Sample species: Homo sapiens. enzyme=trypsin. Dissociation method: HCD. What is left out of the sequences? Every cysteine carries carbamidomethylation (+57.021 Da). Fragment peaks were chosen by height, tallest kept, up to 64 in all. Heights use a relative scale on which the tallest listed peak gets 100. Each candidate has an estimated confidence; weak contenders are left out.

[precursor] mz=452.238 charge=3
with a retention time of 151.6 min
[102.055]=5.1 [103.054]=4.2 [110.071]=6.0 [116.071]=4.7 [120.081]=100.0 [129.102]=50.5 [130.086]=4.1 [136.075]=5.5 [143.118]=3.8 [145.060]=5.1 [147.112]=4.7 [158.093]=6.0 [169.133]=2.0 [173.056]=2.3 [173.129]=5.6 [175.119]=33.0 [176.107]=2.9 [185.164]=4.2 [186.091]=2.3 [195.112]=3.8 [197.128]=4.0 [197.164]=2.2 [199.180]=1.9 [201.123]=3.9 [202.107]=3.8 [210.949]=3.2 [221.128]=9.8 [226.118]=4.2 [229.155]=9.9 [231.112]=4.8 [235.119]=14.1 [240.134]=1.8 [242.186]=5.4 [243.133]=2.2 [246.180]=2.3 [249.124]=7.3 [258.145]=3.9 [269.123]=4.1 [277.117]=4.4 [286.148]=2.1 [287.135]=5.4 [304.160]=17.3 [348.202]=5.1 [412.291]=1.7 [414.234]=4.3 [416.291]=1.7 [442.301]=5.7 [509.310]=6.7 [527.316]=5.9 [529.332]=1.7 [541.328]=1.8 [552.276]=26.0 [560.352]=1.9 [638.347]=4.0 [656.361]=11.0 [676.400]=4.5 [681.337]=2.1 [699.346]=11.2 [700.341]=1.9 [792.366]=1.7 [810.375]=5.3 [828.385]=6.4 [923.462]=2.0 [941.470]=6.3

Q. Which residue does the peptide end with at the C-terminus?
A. R, that is, arginine.

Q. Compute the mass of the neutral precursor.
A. In daltons, 1353.692, from (m/z − 1.00728) × 3.

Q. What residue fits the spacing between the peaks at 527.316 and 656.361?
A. The distance between the peaks is 129.045, which fits the residue mass of glutamate (E), 129.043.

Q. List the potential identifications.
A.
1) N[Deamidated]GLKIEFTFER | 99%

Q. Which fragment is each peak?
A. imm(E) 102.055; imm(F) 120.081; a2 145.060; y1-17 158.093; b2 173.056; y1 175.119; internal FT-28 221.128; y3^2 226.118; internal FT-18 231.112; internal LK 242.186; internal IE 243.133; internal FT 249.124; a3 258.145; internal EF 277.117; y2-18 286.148; y2-17 287.135; y2 304.160; internal GLKI 412.291; b4 414.234; b5-18 509.310; b5 527.316; y4 552.276; b6-18 638.347; b6 656.361; y5-18 681.337; y5 699.346; y6-18 810.375; y6 828.385; y7-18 923.462; y7 941.470

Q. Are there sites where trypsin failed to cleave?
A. Number missed: 1, directly after K4.